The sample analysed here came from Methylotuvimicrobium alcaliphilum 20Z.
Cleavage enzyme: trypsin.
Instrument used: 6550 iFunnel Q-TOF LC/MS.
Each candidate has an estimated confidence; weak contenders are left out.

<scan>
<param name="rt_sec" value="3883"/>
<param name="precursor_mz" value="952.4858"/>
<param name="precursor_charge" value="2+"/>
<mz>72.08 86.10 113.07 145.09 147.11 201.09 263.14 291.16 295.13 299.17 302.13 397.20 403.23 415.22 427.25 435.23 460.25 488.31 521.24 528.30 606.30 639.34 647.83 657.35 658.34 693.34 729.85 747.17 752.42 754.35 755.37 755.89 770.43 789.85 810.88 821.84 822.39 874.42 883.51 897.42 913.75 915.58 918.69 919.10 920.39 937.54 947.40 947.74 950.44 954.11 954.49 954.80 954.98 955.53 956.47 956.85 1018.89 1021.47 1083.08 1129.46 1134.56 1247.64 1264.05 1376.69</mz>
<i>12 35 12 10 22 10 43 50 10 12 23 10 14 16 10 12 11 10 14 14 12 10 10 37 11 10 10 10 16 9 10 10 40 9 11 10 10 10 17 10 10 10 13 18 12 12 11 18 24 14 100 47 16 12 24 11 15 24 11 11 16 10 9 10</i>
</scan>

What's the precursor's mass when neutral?
The expression (m/z − 1.00728) × 2 evaluates to 1902.957 Da.

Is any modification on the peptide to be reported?
None to report.

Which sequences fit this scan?
ATELLELIAQESSEVGSK - good

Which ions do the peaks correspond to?
| m/z | ion |
|---|---|
| 291.16 | y3 |
| 770.43 | b7 |
| 657.35 | b6 |
| 86.10 | immonium L/I |
| 1021.47 | y10 |
| 950.44 | y9 |
| 302.13 | b3 |
| 147.11 | y1 |
| 883.51 | b8 |
| 415.22 | b4 |
| 1134.56 | y11 |
| 752.42 | b7-18 |
| 528.30 | b5 |
| 606.30 | y6 |
| 72.08 | immonium V |
| 822.39 | y8 |
| 639.34 | b6-18 |
| 1247.64 | y12 |
| 693.34 | y7 |
| 397.20 | b4-18 |
| 145.09 | a2 |
| 427.25 | internal-ELIA |
| 1376.69 | y13 |